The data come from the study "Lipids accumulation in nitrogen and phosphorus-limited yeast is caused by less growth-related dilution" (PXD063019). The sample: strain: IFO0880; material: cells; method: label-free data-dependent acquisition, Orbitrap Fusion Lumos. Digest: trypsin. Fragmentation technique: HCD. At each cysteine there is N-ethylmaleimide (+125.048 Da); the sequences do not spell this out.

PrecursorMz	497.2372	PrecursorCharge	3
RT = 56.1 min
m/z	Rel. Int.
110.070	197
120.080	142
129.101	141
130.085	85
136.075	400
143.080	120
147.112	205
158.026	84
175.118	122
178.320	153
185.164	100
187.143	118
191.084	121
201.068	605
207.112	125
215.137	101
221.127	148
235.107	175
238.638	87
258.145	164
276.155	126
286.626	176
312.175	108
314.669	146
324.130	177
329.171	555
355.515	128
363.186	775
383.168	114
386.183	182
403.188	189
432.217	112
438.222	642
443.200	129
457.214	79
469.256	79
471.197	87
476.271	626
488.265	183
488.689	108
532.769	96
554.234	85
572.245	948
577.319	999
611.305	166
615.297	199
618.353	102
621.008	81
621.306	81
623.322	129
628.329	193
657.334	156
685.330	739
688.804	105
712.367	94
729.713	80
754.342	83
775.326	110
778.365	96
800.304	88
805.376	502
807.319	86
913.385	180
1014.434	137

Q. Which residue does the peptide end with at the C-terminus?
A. K = lysine.

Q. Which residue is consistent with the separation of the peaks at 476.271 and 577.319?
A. The difference is 101.048, which corresponds to threonine (T), residue mass 101.048.

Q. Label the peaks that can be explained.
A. y1 (147.112), y2 (276.155), y3 (363.186), y4 (476.271), y4++ (238.638), y5 (577.319), y6 (805.376), y6++ (403.188), b3 (386.183), b4 (457.214), b5 (572.245), b5++ (286.626), b6 (685.330), b7 (913.385), b8 (1014.434), y1-H2O (129.101), y1-NH3 (130.085), y2-H2O (258.145), b5-H2O (554.234), a2 (221.127), a6 (657.334), int TL-CO (187.143), int TL (215.137), int HAD (324.130), int FHAD (471.197), immonium H (110.070), immonium F (120.080)

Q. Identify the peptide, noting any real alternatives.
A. TFHADICTLSEK, probability 0.99

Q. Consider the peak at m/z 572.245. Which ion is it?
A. Peak m/z 572.245 -> b5: the first 5 residues (TFHAD), charge 1+.